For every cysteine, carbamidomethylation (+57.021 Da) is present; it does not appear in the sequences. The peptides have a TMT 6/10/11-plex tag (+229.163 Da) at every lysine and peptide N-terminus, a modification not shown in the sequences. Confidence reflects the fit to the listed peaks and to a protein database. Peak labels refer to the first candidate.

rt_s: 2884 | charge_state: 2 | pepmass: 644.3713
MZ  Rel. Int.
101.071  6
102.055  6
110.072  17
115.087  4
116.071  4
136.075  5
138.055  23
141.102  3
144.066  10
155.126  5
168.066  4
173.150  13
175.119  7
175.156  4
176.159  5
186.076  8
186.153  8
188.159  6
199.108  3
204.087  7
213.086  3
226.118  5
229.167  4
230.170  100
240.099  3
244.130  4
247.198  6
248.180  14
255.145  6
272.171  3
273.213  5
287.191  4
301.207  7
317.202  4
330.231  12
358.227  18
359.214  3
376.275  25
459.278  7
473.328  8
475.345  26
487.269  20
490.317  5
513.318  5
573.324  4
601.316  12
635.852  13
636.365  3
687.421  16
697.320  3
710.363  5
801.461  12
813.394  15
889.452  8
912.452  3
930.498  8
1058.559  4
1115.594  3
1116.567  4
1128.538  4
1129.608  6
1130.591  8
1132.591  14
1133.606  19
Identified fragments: {"376.275": "y1 +K", "475.345": "y2 +V", "687.421": "y4 +PD", "801.461": "y5 +N", "930.498": "y6 +E", "358.227": "b1 +Q", "487.269": "b2 +E", "601.316": "b3 +N", "813.394": "b5 +PD", "912.452": "b6 +V", "330.231": "a1", "459.278": "a2", "573.324": "a3", "635.852": "p-NH3^2+", "101.071": "Q immonium", "102.055": "E immonium", "230.170": "cleaved tag"}
Call: QENPDVK (prob. 95%)
Error: +3.4 ppm | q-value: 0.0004 | Measured neutral mass: 1286.728 Da | Peptide ends: one end was not made by the enzyme

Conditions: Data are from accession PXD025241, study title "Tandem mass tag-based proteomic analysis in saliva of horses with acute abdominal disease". Taxon: Equus caballus. Proteolytic enzyme: trypsin. Instrument for these spectra: Q Exactive Plus.